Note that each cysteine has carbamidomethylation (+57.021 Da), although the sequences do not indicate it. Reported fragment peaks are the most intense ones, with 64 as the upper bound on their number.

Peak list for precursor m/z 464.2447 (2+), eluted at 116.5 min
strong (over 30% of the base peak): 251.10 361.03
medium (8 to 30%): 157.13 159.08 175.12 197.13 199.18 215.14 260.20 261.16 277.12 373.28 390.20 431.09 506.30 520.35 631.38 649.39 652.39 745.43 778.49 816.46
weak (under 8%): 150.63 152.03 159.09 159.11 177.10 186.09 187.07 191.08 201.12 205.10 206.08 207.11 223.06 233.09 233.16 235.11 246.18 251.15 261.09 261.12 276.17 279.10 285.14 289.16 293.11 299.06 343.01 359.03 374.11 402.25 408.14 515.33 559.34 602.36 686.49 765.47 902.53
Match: DYEFLLK (confidence 90%)
Formula: C45H66N8O13; Share of listed intensity explained: 37%; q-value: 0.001; Protein match: Glutamine synthetase (glnA, O66514); Position in protein: 425-431; Taxon: Aquifex aeolicus; Observed mass: 926.475 Da; Order not fixed by the main ion series: D1-Y2, L6-K7
Annotation:
260.20,y2
373.28,y3
520.35,y4
649.39,y5
279.10,b2
408.14,b3
631.38,y5-H2O
261.09,b2-H2O
251.10,a2
390.20,int EFL

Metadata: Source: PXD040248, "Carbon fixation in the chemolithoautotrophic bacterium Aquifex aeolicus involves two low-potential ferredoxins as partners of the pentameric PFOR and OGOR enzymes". The sample analysed here came from Aquifex aeolicus. Sample conditions: strain: VF5; material: cells; medium: SME mineral medium with thiosulfate under H2/CO2; time: late exponential phase; extract: total protein extract (5% SDS), S-Trap digestion. Digestion: trypsin. Fragmentation was carried out by HCD, with Q Exactive as the instrument.